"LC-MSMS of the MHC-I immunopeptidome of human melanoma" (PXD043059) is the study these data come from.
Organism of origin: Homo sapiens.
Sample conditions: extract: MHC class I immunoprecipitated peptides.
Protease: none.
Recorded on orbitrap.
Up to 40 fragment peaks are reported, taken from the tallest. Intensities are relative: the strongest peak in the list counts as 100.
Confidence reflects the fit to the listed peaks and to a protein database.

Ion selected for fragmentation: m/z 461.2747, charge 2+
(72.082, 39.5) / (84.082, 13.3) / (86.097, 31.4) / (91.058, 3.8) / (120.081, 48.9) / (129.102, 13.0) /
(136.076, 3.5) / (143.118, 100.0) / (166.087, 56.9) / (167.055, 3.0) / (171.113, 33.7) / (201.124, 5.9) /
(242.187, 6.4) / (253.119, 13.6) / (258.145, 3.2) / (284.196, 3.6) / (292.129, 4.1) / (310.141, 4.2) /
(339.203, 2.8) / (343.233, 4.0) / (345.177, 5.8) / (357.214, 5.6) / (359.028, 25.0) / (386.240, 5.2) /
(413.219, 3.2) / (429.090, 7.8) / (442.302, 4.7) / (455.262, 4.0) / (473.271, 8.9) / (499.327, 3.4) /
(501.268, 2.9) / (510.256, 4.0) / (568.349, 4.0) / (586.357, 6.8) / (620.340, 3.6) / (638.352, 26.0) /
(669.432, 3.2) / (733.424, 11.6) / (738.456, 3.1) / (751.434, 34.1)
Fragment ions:
  166.087 y1 +F
  253.119 y2 +S
  310.141 y3 +G
  510.256 y5 +TV
  638.352 y6 +K
  751.434 y7 +I
  171.113 b2 +AV
  284.196 b3 +I
  669.432 b7
  292.129 y3-H2O
  620.340 y6-H2O
  733.424 y7-H2O
  738.456 b8-H2O
  143.118 a2
  201.124 int TV
  242.187 int IK
  258.145 int TVG
  343.233 int IKT
  345.177 int TVGS
  386.240 int KTVG
  442.302 int VIKT
  72.082 immonium V
  84.082 immonium K-NH3
  86.097 immonium L/I
  120.081 immonium F
Peptide: AVIKTVGSF (confident, 99%)
Molecular formula: C43H72N10O12
Precursor error: +1.9 ppm
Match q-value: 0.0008
Source protein: Protein EFR3 homolog B (EFR3B, Q9Y2G0)
Taxon: Homo sapiens
Neutral mass: 920.535 Da